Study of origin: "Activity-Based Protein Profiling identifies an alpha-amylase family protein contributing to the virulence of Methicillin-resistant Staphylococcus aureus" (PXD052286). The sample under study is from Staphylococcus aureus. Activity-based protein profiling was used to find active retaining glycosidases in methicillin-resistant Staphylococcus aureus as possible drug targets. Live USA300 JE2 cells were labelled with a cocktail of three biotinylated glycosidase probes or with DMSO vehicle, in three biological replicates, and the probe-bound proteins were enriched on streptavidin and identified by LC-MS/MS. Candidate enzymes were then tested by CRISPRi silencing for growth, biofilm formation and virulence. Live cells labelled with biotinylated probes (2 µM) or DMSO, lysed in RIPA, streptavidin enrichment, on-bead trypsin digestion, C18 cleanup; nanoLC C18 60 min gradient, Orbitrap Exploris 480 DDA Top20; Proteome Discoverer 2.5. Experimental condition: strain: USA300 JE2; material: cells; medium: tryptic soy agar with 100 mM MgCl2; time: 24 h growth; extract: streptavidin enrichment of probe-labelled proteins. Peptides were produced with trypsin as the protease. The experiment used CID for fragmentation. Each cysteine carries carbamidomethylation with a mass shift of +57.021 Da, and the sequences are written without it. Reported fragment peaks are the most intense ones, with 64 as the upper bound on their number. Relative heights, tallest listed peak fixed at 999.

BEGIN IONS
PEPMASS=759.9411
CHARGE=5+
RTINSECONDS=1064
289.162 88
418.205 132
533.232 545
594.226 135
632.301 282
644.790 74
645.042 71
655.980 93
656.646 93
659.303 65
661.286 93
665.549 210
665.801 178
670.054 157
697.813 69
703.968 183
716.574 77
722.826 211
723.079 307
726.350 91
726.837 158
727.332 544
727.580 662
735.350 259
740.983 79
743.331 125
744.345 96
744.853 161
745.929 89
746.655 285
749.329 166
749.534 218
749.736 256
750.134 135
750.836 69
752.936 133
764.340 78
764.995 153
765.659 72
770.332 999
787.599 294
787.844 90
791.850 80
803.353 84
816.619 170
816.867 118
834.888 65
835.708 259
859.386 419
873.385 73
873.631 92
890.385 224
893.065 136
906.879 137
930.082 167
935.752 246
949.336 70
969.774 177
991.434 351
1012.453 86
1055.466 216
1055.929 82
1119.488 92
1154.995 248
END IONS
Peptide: GHDDDSSSKEEPAKEEAPAEQAPVATQTEEVDENR
ID confidence: 90%
Molecular formula: C153H239N45O68
Theoretical neutral mass: 3794.6627 Da
Precursor error: +1.7 ppm
Matched intensity: 47%
Backbone bonds with an ion: 15 of 34
From protein: Dihydrolipoyllysine-residue acetyltransferase component of pyruvate dehydrogenase complex (pdhC, Q59821)
Measured neutral mass: 3794.669 Da
Order taken from the database: G1-E11, P12-A17, P18-E20, P23-V24, N34-R35
Labelled peaks:
289.162	y2
418.205	y3
533.232	y4
632.301	y5
890.385	y7
991.434	y8
1119.488	y9
744.345	y13²⁺
594.226	b11²⁺
906.879	b17²⁺
703.968	b20³⁺
746.655	b21³⁺
1154.995	b22²⁺
770.332	b22³⁺
835.708	b24³⁺
859.386	b25³⁺
893.065	b26³⁺
935.752	b27³⁺
1012.453	b29³⁺
743.331	y6-H2O
735.350	y13-H2O²⁺
834.888	y15-H2O²⁺
744.853	y13²⁺ isotope